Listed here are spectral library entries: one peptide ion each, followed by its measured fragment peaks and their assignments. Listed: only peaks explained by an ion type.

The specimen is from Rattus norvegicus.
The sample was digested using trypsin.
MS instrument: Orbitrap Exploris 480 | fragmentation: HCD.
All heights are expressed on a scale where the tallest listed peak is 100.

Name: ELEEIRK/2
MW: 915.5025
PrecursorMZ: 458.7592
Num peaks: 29
129.103 4 y1-H2O
130.086 4 y1-NH3
147.113 7 y1
215.139 64 a2
225.123 17 b2-H2O
241.083 3 int EE-H2O
243.134 13 b2
259.092 6 int EE
264.170 3 y4-H2O^2
273.174 3 y4^2
285.203 1 y2-H2O
286.187 2 y2-NH3
303.214 14 y2
328.690 21 y5-H2O^2
337.696 7 y5^2
354.166 6 b3-H2O
372.178 2 b3
394.237 14 y6^2
398.289 1 y3-H2O
416.298 24 y3
449.753 100 precursor-H2O^2
483.206 2 b4-H2O
527.329 5 y4-H2O
545.340 37 y4
656.375 13 y5-H2O
657.361 5 y5-NH3
674.382 77 y5
770.408 5 b6
787.465 6 y6
ID confidence: 0.90
Other candidates: ELEELRK, probability 0.10

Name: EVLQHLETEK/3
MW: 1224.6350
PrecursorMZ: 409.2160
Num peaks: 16
110.071 100 imm H
129.102 58 y1-H2O
130.086 32 y1-NH3
147.113 63 y1
201.123 18 a2
211.108 8 b2-H2O
333.181 11 y8^3
377.203 6 y3
378.698 18 y6^2
433.722 39 y7-H2O^2
434.216 51 y7-NH3^2
442.727 10 y7^2
499.271 24 y8^2
506.243 13 y4
619.331 21 y5
756.390 32 y6
ID confidence: 0.90

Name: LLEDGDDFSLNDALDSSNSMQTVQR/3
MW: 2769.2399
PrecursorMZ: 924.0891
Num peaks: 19
120.081 43 imm F
175.119 38 y1
199.181 42 a2
227.175 38 b2
303.178 51 y2
503.296 50 y4
631.353 46 y5
758.335 23 b7
762.385 44 y6
849.422 63 y7
905.392 37 b8
963.470 61 y8
992.431 22 b9
1050.507 49 y9
1120.516 16 y10-NH3
1137.533 48 y10
1252.563 100 y11
1334.600 20 b12
1365.663 19 y12
ID confidence: 0.99